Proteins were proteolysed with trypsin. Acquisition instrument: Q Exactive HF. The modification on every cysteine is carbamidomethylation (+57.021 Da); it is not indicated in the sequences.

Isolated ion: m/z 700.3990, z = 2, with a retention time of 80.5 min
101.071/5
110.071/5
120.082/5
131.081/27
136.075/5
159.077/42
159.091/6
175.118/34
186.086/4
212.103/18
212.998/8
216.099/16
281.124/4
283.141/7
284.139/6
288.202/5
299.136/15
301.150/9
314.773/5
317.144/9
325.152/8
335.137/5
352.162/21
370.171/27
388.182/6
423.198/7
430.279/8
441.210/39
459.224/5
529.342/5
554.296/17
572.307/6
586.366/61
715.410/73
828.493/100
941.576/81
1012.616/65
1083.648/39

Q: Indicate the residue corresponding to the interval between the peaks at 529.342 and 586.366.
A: For a gap of 57.024, the match is glycine (G), with residue mass 57.021.

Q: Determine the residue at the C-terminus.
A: Arginine, R.

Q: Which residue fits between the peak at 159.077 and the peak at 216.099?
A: Gap of 57.022 observed, consistent with residue mass 57.021 for glycine (G).

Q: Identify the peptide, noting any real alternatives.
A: SAGTAALIEGVAALR
ID confidence: 0.99
Other possibilities: none found

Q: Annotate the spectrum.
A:
- a2, 131.08
- b2, 159.08
- y1, 175.12
- b3, 216.10
- y2, 288.20
- b4-H2O, 299.14
- AGTA internal, 301.15
- b4, 317.14
- b5-H2O, 370.17
- b5, 388.18
- y4, 430.28
- b6-H2O, 441.21
- b6, 459.22
- y5, 529.34
- b7-H2O, 554.30
- b7, 572.31
- y6, 586.37
- y7, 715.41
- y8, 828.49
- y9, 941.58
- y10, 1012.62
- y11, 1083.65

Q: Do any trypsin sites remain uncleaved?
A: Count: 0.